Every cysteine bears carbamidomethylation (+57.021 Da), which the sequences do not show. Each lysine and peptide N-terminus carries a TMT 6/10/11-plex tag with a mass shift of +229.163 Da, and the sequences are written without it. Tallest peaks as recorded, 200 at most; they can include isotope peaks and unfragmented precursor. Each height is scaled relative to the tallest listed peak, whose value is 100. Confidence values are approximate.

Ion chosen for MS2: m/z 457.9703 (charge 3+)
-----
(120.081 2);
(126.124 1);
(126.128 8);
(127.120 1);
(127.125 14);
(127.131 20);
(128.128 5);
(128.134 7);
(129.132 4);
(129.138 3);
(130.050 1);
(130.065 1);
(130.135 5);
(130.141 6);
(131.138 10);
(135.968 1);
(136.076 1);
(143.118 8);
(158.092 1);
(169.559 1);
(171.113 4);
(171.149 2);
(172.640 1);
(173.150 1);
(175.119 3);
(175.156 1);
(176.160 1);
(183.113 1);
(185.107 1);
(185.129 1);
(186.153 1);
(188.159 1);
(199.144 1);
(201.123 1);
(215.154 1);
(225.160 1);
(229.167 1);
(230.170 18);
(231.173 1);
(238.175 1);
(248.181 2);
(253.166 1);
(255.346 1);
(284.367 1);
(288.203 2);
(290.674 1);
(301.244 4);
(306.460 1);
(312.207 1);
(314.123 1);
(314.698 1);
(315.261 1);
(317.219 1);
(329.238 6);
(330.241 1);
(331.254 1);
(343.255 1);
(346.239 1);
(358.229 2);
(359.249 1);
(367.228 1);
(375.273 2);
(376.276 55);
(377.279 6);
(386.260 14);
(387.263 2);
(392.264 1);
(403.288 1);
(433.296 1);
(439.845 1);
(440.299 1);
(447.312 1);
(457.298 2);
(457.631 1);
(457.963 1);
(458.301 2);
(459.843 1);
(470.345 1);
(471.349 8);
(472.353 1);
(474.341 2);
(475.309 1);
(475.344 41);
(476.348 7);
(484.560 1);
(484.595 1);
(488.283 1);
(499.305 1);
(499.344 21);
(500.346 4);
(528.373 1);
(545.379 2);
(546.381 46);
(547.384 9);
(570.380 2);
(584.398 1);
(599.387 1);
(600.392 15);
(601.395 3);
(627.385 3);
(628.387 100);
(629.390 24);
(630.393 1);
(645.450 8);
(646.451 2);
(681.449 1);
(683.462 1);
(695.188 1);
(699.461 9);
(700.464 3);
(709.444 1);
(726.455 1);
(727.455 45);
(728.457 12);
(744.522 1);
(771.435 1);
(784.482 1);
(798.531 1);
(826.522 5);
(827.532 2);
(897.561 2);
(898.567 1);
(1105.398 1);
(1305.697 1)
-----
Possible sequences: {"VGLQ(deam)VVAVK": "secure, 99%"}
Modified residues: deamidation on Q4 | Monoisotopic mass: 1370.8903 Da | Precursor mass error: -0.9 ppm | Intensity explained: 92% | Cleavages seen: 8 of 8
Peak identities: reporter 126.124; reporter 126.128; reporter 127.120; reporter 127.125; reporter 127.131; reporter 128.128; reporter 128.134; reporter 129.132; reporter 129.138; reporter 130.135; reporter 130.141; reporter 131.138; int(GL-CO) 143.118; int(GL) 171.113; int(VV-CO) 171.149; int(VV) 199.144; tag ion 230.170; tag ion iso1 231.173; y2++ 238.175; a1 301.244; b1 329.238; b1 iso1 330.241; y1-NH3 359.249; y1 376.276; y1 iso1 377.279; b2 386.260; b2 iso1 387.263; a3 471.349; a3 iso1 472.353; y2 475.344; y2 iso1 476.348; b3 499.344; b3 iso1 500.346; y3-H2O 528.373; y3 546.381; y3 iso1 547.384; a4 600.392; a4 iso1 601.395; b4 628.387; b4 iso1 629.390; b4 iso2 630.393; y4 645.450; y4 iso1 646.451; a5 699.461; a5 iso1 700.464; b5-H2O 709.444; b5 727.455; b5 iso1 728.457; y5 744.522; a6 798.531; b6 826.522; b6 iso1 827.532; b7 897.561; b7 iso1 898.567

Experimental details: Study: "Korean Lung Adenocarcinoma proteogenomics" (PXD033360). Species sampled: Homo sapiens. Conditions of this sample: material: lung tissue; clinical group: never-smoker lung adenocarcinoma without EGFR or ALK alteration; extract: tryptic peptides, high-pH reversed-phase fraction, global proteome; fraction: 10. The protease used was trypsin. Run on Q Exactive, fragmented with HCD.